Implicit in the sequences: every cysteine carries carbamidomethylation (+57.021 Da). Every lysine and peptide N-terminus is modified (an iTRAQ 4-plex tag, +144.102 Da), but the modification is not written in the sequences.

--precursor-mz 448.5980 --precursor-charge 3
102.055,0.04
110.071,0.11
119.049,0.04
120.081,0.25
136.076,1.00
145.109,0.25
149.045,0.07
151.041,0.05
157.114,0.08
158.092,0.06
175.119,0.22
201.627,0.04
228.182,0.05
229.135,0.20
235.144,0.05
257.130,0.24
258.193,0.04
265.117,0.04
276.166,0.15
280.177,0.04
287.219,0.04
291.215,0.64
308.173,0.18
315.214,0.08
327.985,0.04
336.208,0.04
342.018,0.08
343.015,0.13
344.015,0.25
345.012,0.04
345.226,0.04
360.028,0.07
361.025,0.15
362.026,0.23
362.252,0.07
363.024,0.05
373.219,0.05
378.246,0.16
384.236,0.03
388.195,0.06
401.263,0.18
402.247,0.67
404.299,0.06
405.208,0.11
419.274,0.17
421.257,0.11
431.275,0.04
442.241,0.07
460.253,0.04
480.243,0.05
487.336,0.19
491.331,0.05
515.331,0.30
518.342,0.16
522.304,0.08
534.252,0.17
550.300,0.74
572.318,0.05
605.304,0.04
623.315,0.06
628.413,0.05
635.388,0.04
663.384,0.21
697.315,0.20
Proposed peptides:
#1 YIEIYVQK, probability 99%
PTMs: only the fixed ones | Chemical formula: C59[13C]6H102N12[15N]2O16 | Precursor error: -1.4 ppm | Intensity explained: 49% | Cleavages seen: 7 of 7 | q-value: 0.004 | Precursor neutral mass: 1342.772 Da | Order taken from the database: none
Labelled peaks:
102.055 → Imm-E
136.076 → Imm-Y
145.109 → cleaved tag
201.627 → y2-NH3++
280.177 → a1
291.215 → y1
308.173 → b1
401.263 → y2-H2O
402.247 → y2-NH3
419.274 → y2
421.257 → b2
518.342 → y3
522.304 → a3
550.300 → b3
635.388 → a4
663.384 → b4

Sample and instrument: The sample was taken from Mus musculus. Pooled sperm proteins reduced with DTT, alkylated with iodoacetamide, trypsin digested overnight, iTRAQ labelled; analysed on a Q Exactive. Conditions of this sample: material: sperm; itraq mix: Cmtm4 knockout and wild type. The enzyme used for digestion was trypsin. Tandem mass spectra were obtained on Q Exactive.